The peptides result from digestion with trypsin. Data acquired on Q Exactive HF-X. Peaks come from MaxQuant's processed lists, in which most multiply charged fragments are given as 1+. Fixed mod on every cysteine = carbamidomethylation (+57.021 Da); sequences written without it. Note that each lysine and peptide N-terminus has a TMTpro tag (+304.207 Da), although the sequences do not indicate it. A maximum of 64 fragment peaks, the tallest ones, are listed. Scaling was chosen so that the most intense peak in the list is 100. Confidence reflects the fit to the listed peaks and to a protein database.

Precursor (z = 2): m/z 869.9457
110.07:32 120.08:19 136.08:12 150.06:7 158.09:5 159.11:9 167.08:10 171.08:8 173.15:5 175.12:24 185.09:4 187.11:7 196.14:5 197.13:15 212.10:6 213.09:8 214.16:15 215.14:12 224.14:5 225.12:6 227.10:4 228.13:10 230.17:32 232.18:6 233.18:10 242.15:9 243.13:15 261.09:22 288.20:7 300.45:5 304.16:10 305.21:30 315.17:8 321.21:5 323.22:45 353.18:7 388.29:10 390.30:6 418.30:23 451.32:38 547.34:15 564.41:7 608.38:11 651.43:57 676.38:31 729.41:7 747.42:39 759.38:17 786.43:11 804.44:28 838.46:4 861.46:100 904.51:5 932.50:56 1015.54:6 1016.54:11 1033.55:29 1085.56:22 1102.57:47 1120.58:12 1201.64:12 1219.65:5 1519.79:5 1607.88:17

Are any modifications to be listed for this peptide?
No modification to report.

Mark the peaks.
ion	m/z
y1	150.06
b1	418.30
b2	547.34
b3	676.38
b4	747.42
b5	804.44
b6	861.46
b7	932.50
b8	1033.55
b9	1120.58
b10	1219.65
y2-H2O	261.09
b4-H2O	729.41
b5-H2O	786.43
b8-H2O	1015.54
b9-H2O	1102.57
b10-H2O	1201.64
a1	390.30
a7	904.51
internal SV-CO	159.11
internal SV	187.11
internal QI-CO	214.16
internal IE-CO	215.14
internal IE-H2O	225.12
internal VQ	228.13
internal QI	242.15
internal IE	243.13
internal SVQ	315.17
intact tag	305.21

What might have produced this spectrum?
LEEAGGATSVQIEM (confidence 0.99)

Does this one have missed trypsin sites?
No missed sites.

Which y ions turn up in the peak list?
y1.